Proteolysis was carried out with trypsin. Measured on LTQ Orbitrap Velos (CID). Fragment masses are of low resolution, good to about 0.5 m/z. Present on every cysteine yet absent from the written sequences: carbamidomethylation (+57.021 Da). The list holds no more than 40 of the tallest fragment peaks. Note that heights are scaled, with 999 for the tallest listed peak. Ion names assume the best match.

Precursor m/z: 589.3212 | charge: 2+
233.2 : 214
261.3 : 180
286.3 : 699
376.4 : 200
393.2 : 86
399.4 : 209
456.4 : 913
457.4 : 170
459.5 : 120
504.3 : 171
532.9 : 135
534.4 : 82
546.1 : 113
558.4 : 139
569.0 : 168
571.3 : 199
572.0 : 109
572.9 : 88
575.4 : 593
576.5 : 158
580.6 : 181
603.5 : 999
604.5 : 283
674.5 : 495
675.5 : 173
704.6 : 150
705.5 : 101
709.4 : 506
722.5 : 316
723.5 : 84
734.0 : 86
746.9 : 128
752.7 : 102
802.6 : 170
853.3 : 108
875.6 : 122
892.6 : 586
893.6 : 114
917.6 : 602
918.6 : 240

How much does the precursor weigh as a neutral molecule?
Taking the proton mass 1.00728 off the m/z and then multiplying by 2 gives 1176.628 Da.

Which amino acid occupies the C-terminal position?
R (arginine).

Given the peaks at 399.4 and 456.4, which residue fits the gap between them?
The spacing of 57.0 matches glycine (G), whose residue mass is 57.0.

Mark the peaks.
286.3 y2 +PR[Methyl], 399.4 y3 +L, 456.4 y4 +G, 603.5 y5 +F, 674.5 y6 +A, 802.6 y7 +Q, 917.6 y8 +D, 459.5 y8^2+, 532.9 y9^2+ +F, 261.3 b2 +LF, 376.4 b3 +D, 504.3 b4 +Q, 575.4 b5 +A, 722.5 b6 +F, 892.6 b8 +GL, 558.4 b5-NH3, 875.6 b8-NH3, 233.2 a2, 580.6 parent-H2O^2+, 457.4 y4 13C, 576.5 b5 13C, 604.5 y5 13C, 675.5 y6 13C, 723.5 b6 13C, 893.6 b8 13C, 918.6 y8 13C

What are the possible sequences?
LFDQAFGLPR[Methyl] - confident

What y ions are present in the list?
y2, y3, y4, y5, y6, y7, y8 and y9.

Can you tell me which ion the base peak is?
m/z 603.5 represents y5, namely the last 5 residues (FGLPR), charge 1+.

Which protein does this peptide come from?
Heat shock protein beta-1 (HSPB1, P04792), residues 28 to 37.

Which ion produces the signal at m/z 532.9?
Identity of m/z 532.9: y9^2+ - the last 9 residues (FDQAFGLPR), charge 2+.